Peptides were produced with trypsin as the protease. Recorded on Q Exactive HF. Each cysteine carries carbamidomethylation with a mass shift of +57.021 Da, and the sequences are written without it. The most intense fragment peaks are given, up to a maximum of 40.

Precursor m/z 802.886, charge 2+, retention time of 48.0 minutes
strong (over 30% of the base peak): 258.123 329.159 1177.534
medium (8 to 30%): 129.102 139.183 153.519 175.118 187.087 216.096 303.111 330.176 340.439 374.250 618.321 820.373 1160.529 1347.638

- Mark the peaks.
  175.118 = y1; 374.250 = y3; 618.321 = y5; 820.373 = y7; 1177.534 = y11; 1347.638 = y13; 258.123 = b2; 329.159 = b3

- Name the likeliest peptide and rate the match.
  #1 AWAVGSNVSDEDKAR: confident, 99%

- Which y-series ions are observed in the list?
  y1, y3, y5, y7, y11 and y13.

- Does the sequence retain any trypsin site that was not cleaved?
  The missed-cleavage count is 1, with no cut after K13.

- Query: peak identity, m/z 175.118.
  That peak, m/z 175.118, is y1: the last residue (R), charge 1+.